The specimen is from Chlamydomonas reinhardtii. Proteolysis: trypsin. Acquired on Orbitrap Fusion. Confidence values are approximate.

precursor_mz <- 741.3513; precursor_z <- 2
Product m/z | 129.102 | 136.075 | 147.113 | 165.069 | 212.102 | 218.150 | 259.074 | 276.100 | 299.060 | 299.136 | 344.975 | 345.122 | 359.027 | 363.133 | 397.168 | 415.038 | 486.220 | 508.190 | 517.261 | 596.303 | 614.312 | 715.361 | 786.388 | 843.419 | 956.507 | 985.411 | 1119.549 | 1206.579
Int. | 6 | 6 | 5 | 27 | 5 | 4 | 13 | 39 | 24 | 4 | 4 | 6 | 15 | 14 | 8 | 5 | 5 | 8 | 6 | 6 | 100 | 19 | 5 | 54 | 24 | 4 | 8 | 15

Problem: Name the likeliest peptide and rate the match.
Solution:
  M(ox)QSYLGATPPSDAK [almost certain, 99%]

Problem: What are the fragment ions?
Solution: 614.312: y6, 843.419: y9, 276.100: b2, 956.507: y10, 715.361: y7, 363.133: b3, 259.074: b2-NH3, 508.190: b4-H2O, 397.168: int PPSD, 596.303: y6-H2O, 345.122: b3-H2O, 517.261: y5, 129.102: y1-H2O, 136.075: immonium Y, 147.113: y1, 212.102: b2-CH4SO, 299.136: b3-CH4SO, 218.150: y2

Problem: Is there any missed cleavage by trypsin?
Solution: Missed cleavages: none.